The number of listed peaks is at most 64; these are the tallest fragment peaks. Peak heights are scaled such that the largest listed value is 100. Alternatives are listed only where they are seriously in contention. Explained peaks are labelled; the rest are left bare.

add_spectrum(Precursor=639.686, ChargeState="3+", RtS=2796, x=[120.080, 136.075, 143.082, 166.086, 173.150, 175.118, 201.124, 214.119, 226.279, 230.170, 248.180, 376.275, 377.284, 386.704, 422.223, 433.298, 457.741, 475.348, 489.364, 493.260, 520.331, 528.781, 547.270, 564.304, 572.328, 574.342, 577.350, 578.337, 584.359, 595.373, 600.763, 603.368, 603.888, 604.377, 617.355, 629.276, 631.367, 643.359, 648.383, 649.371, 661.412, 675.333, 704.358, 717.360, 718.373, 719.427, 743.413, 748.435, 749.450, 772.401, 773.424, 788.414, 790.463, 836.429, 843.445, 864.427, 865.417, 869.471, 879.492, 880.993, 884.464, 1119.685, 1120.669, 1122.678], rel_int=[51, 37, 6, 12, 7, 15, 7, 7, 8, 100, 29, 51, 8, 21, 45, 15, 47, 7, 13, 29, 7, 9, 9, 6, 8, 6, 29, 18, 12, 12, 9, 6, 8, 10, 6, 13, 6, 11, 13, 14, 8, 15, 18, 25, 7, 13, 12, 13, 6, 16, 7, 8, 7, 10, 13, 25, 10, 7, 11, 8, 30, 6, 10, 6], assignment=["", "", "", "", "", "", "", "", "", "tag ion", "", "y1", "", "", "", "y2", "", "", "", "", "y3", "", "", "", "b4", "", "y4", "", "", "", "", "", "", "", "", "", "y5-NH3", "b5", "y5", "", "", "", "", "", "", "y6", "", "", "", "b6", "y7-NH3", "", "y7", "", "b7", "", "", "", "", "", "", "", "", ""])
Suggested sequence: (tmt)-AAEAAEAAAAAAAAGSGK(tmt)
Assignment confidence: 0.99
Competing matches: none found
Modifications: a TMT 6/10/11-plex tag on the N-terminus and a TMT 6/10/11-plex tag on K18; Theoretical neutral mass: 1916.0369 Da; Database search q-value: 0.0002; Source protein: Zinc finger TRAF-type-containing protein 1 (ZFTRAF1, P0DTL6); Residues: 83-100; Organism: Homo sapiens; Measured neutral mass: 1916.036 Da

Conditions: This sample is of Homo sapiens origin. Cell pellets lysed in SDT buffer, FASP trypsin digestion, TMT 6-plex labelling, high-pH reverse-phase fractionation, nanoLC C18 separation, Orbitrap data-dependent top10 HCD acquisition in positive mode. Conditions of this sample: strain: SaOS-2; material: osteosarcoma cells; tmt mix: MST4 overexpression and empty vector control, three replicates each. Protease for the digest: trypsin. Instrument: Orbitrap Fusion, HCD.